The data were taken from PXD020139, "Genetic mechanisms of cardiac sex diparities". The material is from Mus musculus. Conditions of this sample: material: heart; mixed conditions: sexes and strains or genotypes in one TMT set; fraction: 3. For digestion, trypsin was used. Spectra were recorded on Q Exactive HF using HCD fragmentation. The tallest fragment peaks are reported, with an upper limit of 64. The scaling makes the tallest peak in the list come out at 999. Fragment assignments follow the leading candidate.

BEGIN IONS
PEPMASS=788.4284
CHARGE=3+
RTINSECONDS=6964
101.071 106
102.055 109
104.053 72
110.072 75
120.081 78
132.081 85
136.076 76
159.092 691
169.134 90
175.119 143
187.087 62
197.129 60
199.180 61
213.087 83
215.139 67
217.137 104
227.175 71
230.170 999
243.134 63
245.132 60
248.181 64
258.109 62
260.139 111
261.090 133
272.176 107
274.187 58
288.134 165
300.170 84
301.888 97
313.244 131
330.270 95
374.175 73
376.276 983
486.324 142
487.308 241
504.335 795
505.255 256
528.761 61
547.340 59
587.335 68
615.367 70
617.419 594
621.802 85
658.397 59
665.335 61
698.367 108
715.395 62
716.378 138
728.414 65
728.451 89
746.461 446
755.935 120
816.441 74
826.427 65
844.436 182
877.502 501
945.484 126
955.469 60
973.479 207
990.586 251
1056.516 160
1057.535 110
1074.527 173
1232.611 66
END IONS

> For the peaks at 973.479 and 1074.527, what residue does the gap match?
Peak-to-peak difference 101.048; matches threonine (T), residue mass 101.048.

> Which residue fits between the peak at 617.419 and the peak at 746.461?
For a gap of 129.042, the match is glutamate (E), with residue mass 129.043.

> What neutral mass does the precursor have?
2362.263 Da [(m/z − 1.00728) × 3].

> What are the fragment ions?
101.071 [imm(Q)], 102.055 [a1], 104.053 [imm(M)], 159.092 [imm(W)], 199.180 [int LL-CO], 215.139 [int EL-CO], 217.137 [int LM-CO], 227.175 [int LL], 230.170 [cleaved tag], 243.134 [int EL], 245.132 [int LM], 258.109 [int QE], 260.139 [int TW-CO], 261.090 [int ME], 272.176 [int WL-CO], 288.134 [int TW], 300.170 [int WL], 374.175 [int LME], 376.276 [y1], 486.324 [y2-H2O], 487.308 [y2-NH3], 504.335 [y2], 528.761 [b7-H2O++], 587.335 [int NDK[TMT6plex]], 615.367 [int K[TMT6plex]QE], 617.419 [y3], 621.802 [b8-H2O++], 698.367 [b4-H2O], 715.395 [int NDK[TMT6plex]Q], 716.378 [b4], 728.451 [y4-H2O], 746.461 [y4], 816.441 [a5], 826.427 [b5-H2O], 844.436 [b5], 877.502 [y5], 945.484 [a6], 955.469 [b6-H2O], 973.479 [b6], 990.586 [y6], 1056.516 [b7-H2O], 1074.527 [b7]

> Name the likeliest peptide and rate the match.
ENDK[TMT6plex]QETWLLMELQK[TMT6plex]
Probability correct: 0.99

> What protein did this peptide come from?
Desmoplakin (Dsp, E9Q557), residues 672 to 686.

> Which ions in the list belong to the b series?
b4, b5, b6 and b7.

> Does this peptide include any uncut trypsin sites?
1, on the C-terminal side of K4.

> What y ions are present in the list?
y1, y2, y3, y4, y5 and y6.